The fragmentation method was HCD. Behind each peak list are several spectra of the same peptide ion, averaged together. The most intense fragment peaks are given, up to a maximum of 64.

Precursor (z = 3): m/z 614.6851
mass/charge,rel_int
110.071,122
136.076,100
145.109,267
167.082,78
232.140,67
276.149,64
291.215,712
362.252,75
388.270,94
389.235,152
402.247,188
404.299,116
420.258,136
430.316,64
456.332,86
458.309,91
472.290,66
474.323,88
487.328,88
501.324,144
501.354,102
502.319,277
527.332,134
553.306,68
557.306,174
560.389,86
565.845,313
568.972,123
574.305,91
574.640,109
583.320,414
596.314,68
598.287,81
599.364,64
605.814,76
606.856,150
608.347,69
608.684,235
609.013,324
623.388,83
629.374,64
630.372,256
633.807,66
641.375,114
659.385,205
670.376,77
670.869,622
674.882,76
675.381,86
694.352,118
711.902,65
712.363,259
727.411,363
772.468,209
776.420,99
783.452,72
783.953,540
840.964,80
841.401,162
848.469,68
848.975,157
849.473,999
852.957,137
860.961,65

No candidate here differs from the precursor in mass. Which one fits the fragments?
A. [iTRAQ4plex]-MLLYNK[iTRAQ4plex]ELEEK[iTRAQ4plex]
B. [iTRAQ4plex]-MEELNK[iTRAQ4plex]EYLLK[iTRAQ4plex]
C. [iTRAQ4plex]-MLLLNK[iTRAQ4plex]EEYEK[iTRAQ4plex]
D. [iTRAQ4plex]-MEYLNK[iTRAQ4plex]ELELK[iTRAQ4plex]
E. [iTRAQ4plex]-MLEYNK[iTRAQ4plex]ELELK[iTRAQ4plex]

C, namely [iTRAQ4plex]-MLLLNK[iTRAQ4plex]EEYEK[iTRAQ4plex]. Totals of matched b and y ions: 10 for A, 5 for B, 17 for C, 5 for D and 7 for E.

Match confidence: 0.99
Annotation: 136.076 -> imm(Y) | 145.109 -> tag ion | 276.149 -> b1 | 291.215 -> y1 | 389.235 -> b2 | 402.247 -> y2-H2O | 420.258 -> y2 | 474.323 -> a3 | 501.324 -> b6++ | 502.319 -> b3 | 557.306 -> y6++ | 565.845 -> b7++ | 583.320 -> y3 | 605.814 -> y7-NH3++ | 608.684 -> parent-H2O+++ | 609.013 -> parent-NH3+++ | 629.374 -> int(LNK[iTRAQ4plex]E) | 630.372 -> b8++ | 670.869 -> y8++ | 694.352 -> y4-H2O | 711.902 -> b9++ | 712.363 -> y4 | 727.411 -> y9++ | 776.420 -> b10++ | 783.953 -> y10++ | 841.401 -> y5